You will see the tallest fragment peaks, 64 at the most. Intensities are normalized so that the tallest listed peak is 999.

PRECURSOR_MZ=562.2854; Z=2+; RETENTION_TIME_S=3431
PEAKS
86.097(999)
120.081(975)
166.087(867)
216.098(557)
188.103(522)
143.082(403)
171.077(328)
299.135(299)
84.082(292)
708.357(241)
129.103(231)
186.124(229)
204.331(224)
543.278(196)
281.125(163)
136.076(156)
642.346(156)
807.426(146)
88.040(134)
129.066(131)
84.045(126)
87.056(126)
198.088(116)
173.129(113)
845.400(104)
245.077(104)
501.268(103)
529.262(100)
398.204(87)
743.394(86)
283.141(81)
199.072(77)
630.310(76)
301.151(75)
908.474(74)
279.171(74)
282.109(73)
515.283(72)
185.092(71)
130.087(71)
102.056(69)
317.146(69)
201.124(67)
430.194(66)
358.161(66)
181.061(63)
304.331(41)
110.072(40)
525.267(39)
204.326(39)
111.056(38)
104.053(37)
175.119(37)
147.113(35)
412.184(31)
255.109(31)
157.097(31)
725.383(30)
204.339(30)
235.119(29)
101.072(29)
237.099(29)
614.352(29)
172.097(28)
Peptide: NTTVGKDELF
ID confidence: very strong, 99%
Lower-ranked matches: none found
Modifications: none
Chemical formula: C49H78N12O18
Mass error: +0.5 ppm
Explained intensity: 69%
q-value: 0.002
Measured neutral mass: 1122.556 Da
Peptide ends: one end was not made by the enzyme
Annotated peaks:
* 84.05 = immonium E-18
* 84.08 = immonium K-17
* 86.10 = immonium L/I
* 87.06 = a1
* 88.04 = immonium D
* 102.06 = immonium E
* 120.08 = immonium F
* 129.10 = internal VG-28
* 157.10 = internal VG
* 166.09 = y1
* 173.13 = internal TV-28
* 186.12 = internal GK
* 188.10 = a2
* 198.09 = b2-18
* 199.07 = b2-17
* 201.12 = internal TV
* 216.10 = b2
* 245.08 = internal DE
* 279.17 = y2
* 299.14 = b3-18
* 301.15 = internal GKD
* 317.15 = b3
* 358.16 = internal DEL
* 398.20 = b4-18
* 430.19 = internal GKDE
* 708.36 = y6
* 807.43 = y7
* 845.40 = b8
* 908.47 = y8

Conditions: Protease for the digest: trypsin. Spectra were acquired on Q Exactive.